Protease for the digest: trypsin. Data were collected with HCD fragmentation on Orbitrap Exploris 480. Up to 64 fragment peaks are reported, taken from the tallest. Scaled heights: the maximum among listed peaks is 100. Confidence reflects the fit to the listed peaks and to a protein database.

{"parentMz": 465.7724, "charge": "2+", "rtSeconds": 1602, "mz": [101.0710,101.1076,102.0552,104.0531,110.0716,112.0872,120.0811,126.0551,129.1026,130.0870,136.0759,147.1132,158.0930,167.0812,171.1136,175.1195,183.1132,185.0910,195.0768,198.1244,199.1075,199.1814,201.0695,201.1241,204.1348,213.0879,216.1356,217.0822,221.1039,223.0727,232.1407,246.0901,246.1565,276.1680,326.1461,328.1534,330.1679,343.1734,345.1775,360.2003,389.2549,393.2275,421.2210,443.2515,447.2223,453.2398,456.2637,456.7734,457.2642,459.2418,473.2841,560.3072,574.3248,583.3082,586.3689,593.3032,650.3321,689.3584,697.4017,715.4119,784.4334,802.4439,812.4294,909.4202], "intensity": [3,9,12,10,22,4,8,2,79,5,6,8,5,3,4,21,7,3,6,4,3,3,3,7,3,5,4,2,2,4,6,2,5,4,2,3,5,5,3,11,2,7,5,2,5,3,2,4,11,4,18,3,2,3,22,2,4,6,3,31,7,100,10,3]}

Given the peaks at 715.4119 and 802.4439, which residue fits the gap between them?
Gap: 87.0320 | Match: serine (S) | Residue mass: 87.0320

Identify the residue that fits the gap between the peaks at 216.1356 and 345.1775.
The match is glutamate (E): gap 129.0419, residue mass 129.0426.

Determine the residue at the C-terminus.
It is arginine (R).

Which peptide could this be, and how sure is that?
1. KSELIQGR: near certain, 99%

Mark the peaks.
101.0710: imm(Q); 101.1076: a1; 102.0552: imm(E); 112.0872: imm(R-NH3); 158.0930: y1-NH3; 175.1195: y1; 198.1244: b2-H2O; 199.1075: b2-NH3; 216.1356: b2; 217.0822: int. SE; 232.1407: y2; 328.1534: b3-NH3; 330.1679: int. SEL; 343.1734: y3-NH3; 345.1775: b3; 360.2003: y3; 443.2515: int. SELI; 457.2642: parent-NH3++; 473.2841: y4; 586.3689: y5; 697.4017: y6-H2O; 715.4119: y6; 784.4334: y7-H2O; 802.4439: y7

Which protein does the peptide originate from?
Pacifastin domain-containing protein (A0A8R2M3V1), residues 221 to 228 (shared; other genes: 7).

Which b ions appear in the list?
b2 and b3.

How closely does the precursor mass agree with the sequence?
The calculated value is m/z 465.7720, and the resulting error is +0.9 ppm.